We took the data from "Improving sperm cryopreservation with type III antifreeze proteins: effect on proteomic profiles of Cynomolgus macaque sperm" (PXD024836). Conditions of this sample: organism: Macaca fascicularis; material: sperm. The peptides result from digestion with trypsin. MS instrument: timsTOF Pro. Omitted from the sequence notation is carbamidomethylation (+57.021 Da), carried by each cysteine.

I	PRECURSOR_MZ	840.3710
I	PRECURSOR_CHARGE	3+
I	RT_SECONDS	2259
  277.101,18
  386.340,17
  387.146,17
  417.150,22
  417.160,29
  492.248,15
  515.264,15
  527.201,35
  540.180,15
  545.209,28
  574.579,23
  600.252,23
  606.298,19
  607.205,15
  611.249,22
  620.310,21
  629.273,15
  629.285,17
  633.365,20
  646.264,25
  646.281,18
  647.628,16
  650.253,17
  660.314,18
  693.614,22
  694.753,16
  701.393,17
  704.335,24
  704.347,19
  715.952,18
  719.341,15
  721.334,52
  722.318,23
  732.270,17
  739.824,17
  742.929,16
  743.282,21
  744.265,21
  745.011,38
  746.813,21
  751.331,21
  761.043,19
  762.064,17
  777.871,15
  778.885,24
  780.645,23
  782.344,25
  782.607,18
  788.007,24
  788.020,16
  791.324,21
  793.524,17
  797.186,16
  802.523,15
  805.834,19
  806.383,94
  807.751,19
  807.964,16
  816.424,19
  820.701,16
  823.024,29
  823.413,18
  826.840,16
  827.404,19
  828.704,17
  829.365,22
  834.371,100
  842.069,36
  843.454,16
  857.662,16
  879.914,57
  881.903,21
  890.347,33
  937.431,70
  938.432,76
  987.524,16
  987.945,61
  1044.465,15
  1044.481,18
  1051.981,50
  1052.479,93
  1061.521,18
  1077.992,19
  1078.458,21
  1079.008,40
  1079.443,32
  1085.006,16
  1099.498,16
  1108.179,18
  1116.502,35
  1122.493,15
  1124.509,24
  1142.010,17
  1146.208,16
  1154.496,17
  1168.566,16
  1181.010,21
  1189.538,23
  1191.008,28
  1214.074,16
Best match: GTEEQTDFGLSDAHQSDGLNLER (99%)
Elemental formula: C103H159N31O43
Calculated monoisotopic mass: 2518.1208 Da
Matched intensity: 39%
Neutral mass: 2518.091 Da
Order not shown by the fragments: G1-T2, S11-D12, H14-S16, G18-R23
Peak annotations:
| m/z | ion |
|---|---|
| 387.146 | int. EEQ |
| 417.160 | b4 |
| 527.201 | b5-H2O |
| 545.209 | b5 |
| 620.310 | y11++ |
| 646.264 | b6 |
| 701.393 | y6 |
| 721.334 | y13++ |
| 743.282 | b7-H2O |
| 744.265 | b7-NH3 |
| 777.871 | y14++ |
| 806.383 | y15++ |
| 816.424 | y7 |
| 834.371 | precursor-H2O+++ |
| 879.914 | y16++ |
| 890.347 | b8-H2O |
| 937.431 | y17++ |
| 987.945 | y18++ |
| 1051.981 | y19++ |
| 1052.479 | y19++ M+1 |
| 1078.458 | b10 |
| 1099.498 | b21-H2O++ |
| 1116.502 | y20++ |
| 1168.566 | y10 |
| 1181.010 | y21++ |